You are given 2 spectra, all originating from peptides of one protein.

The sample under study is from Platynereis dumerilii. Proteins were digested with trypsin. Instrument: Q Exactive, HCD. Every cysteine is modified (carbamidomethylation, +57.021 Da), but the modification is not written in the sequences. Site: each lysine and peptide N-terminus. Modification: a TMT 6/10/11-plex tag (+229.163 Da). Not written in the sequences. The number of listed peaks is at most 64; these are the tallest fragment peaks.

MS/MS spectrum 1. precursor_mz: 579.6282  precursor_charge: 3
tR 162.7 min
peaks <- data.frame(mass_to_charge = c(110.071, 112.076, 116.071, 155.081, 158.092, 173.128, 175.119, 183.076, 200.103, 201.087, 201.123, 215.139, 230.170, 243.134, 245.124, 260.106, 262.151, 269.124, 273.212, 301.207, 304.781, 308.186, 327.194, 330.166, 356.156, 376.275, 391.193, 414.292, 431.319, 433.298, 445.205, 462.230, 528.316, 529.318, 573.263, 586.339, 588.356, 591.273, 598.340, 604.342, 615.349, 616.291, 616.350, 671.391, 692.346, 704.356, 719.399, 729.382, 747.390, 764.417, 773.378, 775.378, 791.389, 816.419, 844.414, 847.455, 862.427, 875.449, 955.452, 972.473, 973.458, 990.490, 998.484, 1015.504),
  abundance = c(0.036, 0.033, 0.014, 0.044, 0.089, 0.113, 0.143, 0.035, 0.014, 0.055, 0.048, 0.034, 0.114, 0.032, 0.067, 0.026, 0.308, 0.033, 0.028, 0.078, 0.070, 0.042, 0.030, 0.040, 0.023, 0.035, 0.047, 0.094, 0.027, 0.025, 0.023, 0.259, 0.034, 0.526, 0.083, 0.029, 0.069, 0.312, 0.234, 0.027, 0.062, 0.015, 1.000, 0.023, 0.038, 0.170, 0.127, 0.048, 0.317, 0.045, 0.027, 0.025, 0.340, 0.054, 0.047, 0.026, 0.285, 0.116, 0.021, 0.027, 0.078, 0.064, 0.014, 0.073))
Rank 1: ALDSMQASLEAESR [high]
What each peak is:
158.092 y1-NH3
173.128 internal SL-CO
175.119 y1
183.076 internal EA-H2O
200.103 internal QA
201.087 internal EA
201.123 internal SL
215.139 internal LE-CO
230.170 cleaved tag
243.134 internal LE
245.124 y2-NH3
260.106 internal MQ
262.151 y2
273.212 a1
301.207 b1
330.166 internal SLE
391.193 y3
414.292 b2
445.205 y4-NH3
462.230 y4
529.318 b3
573.263 y5-H2O
588.356 a4
591.273 y5
598.340 b4-H2O
616.350 b4
704.356 y6
719.399 a5
729.382 b5-H2O
747.390 b5
773.378 y7-H2O
791.389 y7
844.414 y8-H2O
847.455 a6
862.427 y8
875.449 b6
972.473 y9-H2O
973.458 y9-NH3
990.490 y9
1015.504 b8-H2O

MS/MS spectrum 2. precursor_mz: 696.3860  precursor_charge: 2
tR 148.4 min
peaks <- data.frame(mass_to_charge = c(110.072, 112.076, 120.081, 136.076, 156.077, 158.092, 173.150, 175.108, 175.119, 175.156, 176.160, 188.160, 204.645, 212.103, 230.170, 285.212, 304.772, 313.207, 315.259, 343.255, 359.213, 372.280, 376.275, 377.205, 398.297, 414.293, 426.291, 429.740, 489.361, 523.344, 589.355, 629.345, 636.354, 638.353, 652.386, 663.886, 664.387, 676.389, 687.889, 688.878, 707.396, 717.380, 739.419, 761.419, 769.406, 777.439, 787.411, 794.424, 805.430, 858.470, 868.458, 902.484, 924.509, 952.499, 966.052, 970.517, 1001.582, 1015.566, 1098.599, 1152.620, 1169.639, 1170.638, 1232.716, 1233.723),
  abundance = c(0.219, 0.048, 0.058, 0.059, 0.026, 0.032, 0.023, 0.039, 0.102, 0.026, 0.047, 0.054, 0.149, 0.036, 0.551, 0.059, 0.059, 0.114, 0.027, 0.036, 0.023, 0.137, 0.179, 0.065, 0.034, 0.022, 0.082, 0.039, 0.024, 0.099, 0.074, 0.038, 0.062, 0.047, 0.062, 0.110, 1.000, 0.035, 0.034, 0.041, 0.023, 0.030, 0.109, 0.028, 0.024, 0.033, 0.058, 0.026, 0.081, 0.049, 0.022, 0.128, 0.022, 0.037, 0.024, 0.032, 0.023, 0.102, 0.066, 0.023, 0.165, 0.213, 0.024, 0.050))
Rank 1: M[Oxidation]IYSEFK [high]
What each peak is:
120.081 imm F
136.076 imm Y
230.170 cleaved tag
376.275 y1
377.205 b1
426.291 b2-CH4SO
523.344 y2
589.355 b3-CH4SO
652.386 y3
664.387 parent-CH4SO^2
676.389 b4-CH4SO
739.419 y4
805.430 b5-CH4SO
902.484 y5
952.499 b6-CH4SO
1015.566 y6

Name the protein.
Myosin (A0A023PPQ5).